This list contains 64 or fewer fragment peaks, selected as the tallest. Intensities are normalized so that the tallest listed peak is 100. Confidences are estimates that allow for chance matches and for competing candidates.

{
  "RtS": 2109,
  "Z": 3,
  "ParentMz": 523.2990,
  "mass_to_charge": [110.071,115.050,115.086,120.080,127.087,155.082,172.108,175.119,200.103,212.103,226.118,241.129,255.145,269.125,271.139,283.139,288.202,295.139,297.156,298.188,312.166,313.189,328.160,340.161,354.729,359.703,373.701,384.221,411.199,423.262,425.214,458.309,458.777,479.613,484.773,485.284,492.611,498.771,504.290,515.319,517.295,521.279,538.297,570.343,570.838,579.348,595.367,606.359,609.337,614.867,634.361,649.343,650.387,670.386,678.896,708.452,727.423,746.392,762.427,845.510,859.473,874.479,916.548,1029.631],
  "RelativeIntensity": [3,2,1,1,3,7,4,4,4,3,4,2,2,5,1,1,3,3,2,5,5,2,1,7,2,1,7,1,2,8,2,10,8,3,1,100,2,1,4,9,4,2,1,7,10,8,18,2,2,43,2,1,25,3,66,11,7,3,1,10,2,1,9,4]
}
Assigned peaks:
immonium H: 110.071
b2: 115.050
internal GP-CO: 127.087
internal GP: 155.082
internal AQ-CO: 172.108
y1: 175.119
internal AQ: 200.103
b3: 212.103
internal PGA: 226.118
a4: 241.129
b4: 269.125
internal AAQ: 271.139
internal GPGA: 283.139
y2: 288.202
internal PGAA: 297.156
y5²⁺: 298.188
a5: 312.166
internal AQL: 313.189
internal GAAQ: 328.160
b5: 340.161
y6²⁺: 354.729
internal AAQL: 384.221
b6: 411.199
y7²⁺: 423.262
internal PGAAQ: 425.214
y4: 458.309
y8²⁺: 458.777
y14³⁺: 485.284
y15³⁺: 504.290
y9²⁺: 515.319
parent-H2O³⁺: 517.295
internal PGAAQL: 538.297
y10-NH3²⁺: 570.838
y10²⁺: 579.348
y5: 595.367
y11-NH3²⁺: 606.359
y11²⁺: 614.867
y12²⁺: 650.387
y13-NH3²⁺: 670.386
y13²⁺: 678.896
y6: 708.452
y14²⁺: 727.423
y7: 845.510
y8: 916.548
y9: 1029.631
Candidates, best first:
1) GGPGAAQLAHLHGILR (prob. 0.99)
PTMs: none | Monoisotopic mass: 1566.8743 Da | Error: +0.6 ppm | Matched intensity: 91% | Cleavages seen: 14 of 15

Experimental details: Experimental condition: run type: standard. The fragmentation method was HCD. The sample consists of synthetic peptides.